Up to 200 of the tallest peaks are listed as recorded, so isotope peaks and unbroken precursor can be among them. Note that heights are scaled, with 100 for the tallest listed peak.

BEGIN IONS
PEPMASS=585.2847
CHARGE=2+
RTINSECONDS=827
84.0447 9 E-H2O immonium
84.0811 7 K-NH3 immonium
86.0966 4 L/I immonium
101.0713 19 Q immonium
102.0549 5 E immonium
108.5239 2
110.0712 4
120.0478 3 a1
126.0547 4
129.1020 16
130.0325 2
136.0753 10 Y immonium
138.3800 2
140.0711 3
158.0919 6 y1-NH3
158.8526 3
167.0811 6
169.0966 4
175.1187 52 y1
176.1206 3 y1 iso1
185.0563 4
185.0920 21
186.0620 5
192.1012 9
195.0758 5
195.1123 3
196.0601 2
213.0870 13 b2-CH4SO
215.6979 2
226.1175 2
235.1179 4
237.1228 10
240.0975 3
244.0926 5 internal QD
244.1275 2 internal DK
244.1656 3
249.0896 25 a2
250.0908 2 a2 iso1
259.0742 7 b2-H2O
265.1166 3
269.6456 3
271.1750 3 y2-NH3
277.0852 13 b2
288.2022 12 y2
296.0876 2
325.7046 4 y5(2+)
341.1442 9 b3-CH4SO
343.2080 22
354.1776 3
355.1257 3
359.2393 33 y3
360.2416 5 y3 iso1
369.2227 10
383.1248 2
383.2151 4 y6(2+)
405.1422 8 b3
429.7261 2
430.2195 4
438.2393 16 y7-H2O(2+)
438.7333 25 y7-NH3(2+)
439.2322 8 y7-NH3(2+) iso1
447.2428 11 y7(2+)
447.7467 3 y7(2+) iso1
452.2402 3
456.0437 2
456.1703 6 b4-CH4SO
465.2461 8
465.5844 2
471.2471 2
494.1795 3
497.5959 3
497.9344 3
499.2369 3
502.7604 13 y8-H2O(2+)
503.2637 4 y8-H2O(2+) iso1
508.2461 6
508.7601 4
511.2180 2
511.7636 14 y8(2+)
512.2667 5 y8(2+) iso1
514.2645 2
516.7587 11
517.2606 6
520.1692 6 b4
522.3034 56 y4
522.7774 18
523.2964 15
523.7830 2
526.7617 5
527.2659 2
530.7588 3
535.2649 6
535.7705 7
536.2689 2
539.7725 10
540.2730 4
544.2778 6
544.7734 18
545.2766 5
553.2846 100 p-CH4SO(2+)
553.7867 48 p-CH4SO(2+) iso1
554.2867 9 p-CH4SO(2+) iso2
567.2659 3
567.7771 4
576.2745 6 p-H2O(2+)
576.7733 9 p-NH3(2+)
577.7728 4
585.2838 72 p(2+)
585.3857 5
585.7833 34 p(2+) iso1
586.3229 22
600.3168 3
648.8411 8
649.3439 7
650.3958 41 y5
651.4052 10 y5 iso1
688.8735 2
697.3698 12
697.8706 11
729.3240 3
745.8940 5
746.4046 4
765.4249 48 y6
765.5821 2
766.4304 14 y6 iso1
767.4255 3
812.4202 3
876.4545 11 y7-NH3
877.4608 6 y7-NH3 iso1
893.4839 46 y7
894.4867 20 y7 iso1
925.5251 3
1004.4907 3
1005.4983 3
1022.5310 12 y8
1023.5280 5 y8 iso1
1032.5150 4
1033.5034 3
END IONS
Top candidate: M(ox)EQDKYALR (99%)
Mods: oxidation on M1 | Precursor mass error: +0.2 ppm | Bond coverage: 8 of 8 | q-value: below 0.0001 | Protein: Trifunctional enzyme subunit beta, mitochondrial (Hadhb, Q60587) | Precursor neutral mass: 1168.555 Da

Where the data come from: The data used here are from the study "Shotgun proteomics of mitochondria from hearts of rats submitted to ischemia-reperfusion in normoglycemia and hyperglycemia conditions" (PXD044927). The sample analysed here came from Rattus norvegicus. Conditions of this sample: material: cardiac mitochondria; treatment: ex vivo ischemia-reperfusion; medium: hyperglycemic Krebs-Henseleit buffer. Cleaved with trypsin. Instrument: Q Exactive HF.